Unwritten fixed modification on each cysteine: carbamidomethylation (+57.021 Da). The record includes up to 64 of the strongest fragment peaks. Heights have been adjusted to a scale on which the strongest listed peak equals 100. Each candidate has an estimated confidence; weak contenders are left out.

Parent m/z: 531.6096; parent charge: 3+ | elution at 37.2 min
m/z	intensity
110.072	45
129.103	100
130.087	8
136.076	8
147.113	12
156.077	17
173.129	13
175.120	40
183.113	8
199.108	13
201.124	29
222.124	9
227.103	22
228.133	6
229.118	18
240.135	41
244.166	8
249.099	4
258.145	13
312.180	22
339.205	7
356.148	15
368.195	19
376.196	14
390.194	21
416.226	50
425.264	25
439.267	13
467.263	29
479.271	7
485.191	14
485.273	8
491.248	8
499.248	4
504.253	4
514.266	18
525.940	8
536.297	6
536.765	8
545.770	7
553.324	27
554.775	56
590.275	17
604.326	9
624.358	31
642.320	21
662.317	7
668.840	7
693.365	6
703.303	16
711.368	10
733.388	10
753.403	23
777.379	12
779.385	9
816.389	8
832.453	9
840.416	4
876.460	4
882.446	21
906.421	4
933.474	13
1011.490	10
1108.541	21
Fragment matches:
- imm(H), 110.072
- y1, 175.120
- internal PE-CO, 199.108
- internal PE, 227.103
- internal GAV, 228.133
- b2-H2O, 240.135
- b2, 258.145
- y2, 312.180
- internal PEE, 356.148
- b4-H2O, 368.195
- y3, 425.264
- b5-H2O, 467.263
- internal PEEE, 485.191
- b5, 485.273
- y4-NH3, 536.297
- y9-H2O++, 545.770
- y4, 553.324
- y9++, 554.775
- y5, 624.358
- b7-H2O, 693.365
- b7, 711.368
- y6, 753.403
- b8, 840.416
- y7, 882.446
- y8, 1011.490
- y9, 1108.541
Match: EKGAVPEEEAQIHR, probability 99%
Mods: none | Formula: C67H109N21O24 | Calculated mass: 1591.7954 Da | Explained intensity: 50% | Taxon: Nematostella vectensis | Residues whose order the peaks leave open: E1-K2, G3-V5

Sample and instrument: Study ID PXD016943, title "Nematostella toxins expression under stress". The sample originates from Nematostella vectensis. Experimental condition: material: whole polyps (3 females pooled); strain: North Carolina population; treatment: control (20 °C, normal conditions). For digestion, trypsin was used. The instrument in this experiment was Q Exactive; ions were fragmented by HCD.